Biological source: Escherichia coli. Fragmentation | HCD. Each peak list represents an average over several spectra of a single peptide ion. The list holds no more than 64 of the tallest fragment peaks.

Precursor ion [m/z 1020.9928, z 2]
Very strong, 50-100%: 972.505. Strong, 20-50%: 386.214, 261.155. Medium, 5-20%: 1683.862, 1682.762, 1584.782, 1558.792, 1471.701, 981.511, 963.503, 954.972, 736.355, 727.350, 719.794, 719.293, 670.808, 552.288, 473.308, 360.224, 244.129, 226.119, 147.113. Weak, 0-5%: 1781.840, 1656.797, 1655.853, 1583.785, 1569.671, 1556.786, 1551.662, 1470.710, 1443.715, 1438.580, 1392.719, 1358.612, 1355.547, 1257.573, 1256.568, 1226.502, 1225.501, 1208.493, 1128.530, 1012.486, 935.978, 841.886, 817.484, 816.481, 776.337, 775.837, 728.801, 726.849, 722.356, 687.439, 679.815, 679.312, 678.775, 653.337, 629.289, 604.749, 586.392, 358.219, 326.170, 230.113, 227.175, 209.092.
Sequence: TQRPS(+79.97)TC(+57.02)NTVETLLVNK
Assignment confidence: about even, 50%
Runners-up: TQRPST(+79.97)C(+57.02)NTVETLLVNK (less likely, 25%); TQRPSTC(+57.02)NT(+79.97)VETLLVNK (less likely, 20%)
The site of the modification is ambiguous.
Protein's organism: Escherichia coli
Annotated peaks (top candidate): 147.113 y1 | 227.175 internal-LL | 230.113 b2 | 244.129 y2-NH3 | 261.155 y2 | 358.219 a3 | 360.224 y3 | 386.214 b3 | 473.308 y4 | 552.288 b5-H3PO4 | 586.392 y5 | 653.337 b6-H3PO4 | 679.312 b12-H3PO4²⁺ | 687.439 y6 | 719.293 b12-H2O²⁺ | 775.837 b13-H2O²⁺ | 816.481 y7 | 1012.486 prec-NH3²⁺ | 1225.501 b10 | 1256.568 b11-H3PO4 | 1257.573 b11-H3PO4 13C | 1470.710 b13-H3PO4 | 1551.662 b13-NH3 | 1583.785 b14-H3PO4